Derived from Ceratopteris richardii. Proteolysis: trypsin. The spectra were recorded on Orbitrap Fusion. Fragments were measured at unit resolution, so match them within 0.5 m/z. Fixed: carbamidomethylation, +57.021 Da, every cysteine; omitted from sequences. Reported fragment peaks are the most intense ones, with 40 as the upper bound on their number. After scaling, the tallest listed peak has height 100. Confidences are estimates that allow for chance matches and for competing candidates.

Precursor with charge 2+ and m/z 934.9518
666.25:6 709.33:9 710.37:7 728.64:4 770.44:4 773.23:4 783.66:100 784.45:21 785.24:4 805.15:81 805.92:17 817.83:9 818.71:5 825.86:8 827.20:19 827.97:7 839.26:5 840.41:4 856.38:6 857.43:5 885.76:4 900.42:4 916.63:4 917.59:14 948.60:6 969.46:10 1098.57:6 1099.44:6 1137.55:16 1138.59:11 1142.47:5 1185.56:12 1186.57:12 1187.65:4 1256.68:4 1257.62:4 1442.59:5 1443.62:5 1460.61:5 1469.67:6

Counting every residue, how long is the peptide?
Peptide length = 17 residues.

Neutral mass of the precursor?
1867.889 Da; that is (m/z − 1.00728) times 2.

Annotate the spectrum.
* 709.33 = y6
* 856.38 = y7
* 969.46 = y8
* 1098.57 = y9
* 1185.56 = y10
* 1256.68 = y11
* 783.66 = y14++
* 827.20 = y15++
* 900.42 = b9
* 1460.61 = b14
* 817.83 = y15-H2O++
* 666.25 = b7-H2O
* 1142.47 = b11-H2O
* 1442.59 = b14-H2O
* 1443.62 = b14-NH3

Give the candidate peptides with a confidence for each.
ESSPPDASELFSNVYVK
ID confidence: confident
Not ruled out: none

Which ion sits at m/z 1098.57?
m/z 1098.57 corresponds to y9, i.e. the last 9 residues (ELFSNVYVK), charge 1+.

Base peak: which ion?
The peak at m/z 783.66 comes from y14++, that is, the last 14 residues (PPDASELFSNVYVK), charge 2+.

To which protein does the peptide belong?
Pyruvate dehydrogenase E1 component subunit alpha (KP509_03G022900, A0A8T2UXU2), residues 363 to 379.

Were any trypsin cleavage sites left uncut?
Count: 0.